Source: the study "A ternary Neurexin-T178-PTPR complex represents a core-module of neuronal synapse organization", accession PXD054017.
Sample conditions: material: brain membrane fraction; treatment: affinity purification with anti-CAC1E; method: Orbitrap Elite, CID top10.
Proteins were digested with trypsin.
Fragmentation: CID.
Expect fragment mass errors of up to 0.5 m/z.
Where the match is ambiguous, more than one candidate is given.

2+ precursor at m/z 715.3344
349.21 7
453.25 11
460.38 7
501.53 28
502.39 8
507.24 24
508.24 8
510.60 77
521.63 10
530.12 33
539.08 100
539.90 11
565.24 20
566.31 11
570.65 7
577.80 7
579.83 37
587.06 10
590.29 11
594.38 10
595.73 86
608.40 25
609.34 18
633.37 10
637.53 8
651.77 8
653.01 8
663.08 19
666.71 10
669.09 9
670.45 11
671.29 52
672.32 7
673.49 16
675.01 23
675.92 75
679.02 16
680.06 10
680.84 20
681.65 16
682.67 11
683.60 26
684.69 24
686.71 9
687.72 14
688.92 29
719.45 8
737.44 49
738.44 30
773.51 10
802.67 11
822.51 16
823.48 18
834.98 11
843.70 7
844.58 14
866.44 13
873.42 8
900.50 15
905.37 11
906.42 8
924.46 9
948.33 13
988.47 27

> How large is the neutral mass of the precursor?
In daltons, 1428.654, from (m/z − 1.00728) × 2.

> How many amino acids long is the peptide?
Length: 14 residues.

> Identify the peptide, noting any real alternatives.
[-17.0265]-QELGPGQETGTSSR (firm, 99%)

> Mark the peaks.
539.08 is y11++ | 595.73 is y12++ | 510.60 is y10++ | 737.44 is y7 | 738.44 is y7 13C | 608.40 is y6 | 507.24 is y5 | 565.24 is b6 | 822.51 is b8 | 349.21 is y3